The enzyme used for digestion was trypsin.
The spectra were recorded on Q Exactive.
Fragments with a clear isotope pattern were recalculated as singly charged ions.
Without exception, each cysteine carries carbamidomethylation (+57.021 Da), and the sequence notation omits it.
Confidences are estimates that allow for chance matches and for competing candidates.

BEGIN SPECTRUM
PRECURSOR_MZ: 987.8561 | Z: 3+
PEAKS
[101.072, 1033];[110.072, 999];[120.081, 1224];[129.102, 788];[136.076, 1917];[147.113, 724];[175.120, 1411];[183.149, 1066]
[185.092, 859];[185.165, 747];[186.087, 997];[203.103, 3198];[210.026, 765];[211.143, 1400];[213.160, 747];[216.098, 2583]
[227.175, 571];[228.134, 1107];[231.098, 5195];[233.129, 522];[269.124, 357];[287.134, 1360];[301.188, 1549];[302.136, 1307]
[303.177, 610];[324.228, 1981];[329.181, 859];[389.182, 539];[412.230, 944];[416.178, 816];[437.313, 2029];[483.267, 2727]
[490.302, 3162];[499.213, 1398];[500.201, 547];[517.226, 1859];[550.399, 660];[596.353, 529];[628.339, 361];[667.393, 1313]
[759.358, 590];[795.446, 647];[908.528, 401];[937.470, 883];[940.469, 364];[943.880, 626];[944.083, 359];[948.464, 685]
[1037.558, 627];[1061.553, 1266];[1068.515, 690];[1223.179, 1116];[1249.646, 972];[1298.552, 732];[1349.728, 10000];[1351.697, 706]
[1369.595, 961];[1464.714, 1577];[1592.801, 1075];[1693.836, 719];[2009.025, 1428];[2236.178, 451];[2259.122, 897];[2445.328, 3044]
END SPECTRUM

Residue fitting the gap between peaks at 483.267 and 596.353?
Observed difference: 113.086. Matching residue: leucine or isoleucine (L/I). Residue mass: 113.084.

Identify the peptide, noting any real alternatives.
  TEANTPILLITTTGADPSQELQAIAHQK (prob. 99%)

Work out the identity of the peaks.
y1	147.11
y3	412.23
y4	483.27
y5	596.35
y6	667.39
y7	795.45
y8	908.53
y9	1037.56
y12	1349.73
y15	1592.80
y16	1693.84
y18^2+	948.46
y19	2009.03
y20^2+	1061.55
y23	2445.33
y23^2+	1223.18
b2	231.10
b3	302.14
b4	416.18
b5	517.23
y1-H2O	129.10
b5-H2O	499.21
b5-NH3	500.20
a2	203.10
internal PI-CO	183.15
internal PS	185.09
internal AN	186.09
internal PI	211.14
internal NT	216.10
internal IL	227.18
internal ANT-H2O	269.12
internal ANT	287.13
internal PIL	324.23
internal PILL	437.31
internal PILLI	550.40
imm. Q	101.07
imm. H	110.07

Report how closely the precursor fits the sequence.
The calculated value is m/z 987.8558, and the resulting error is +0.3 ppm.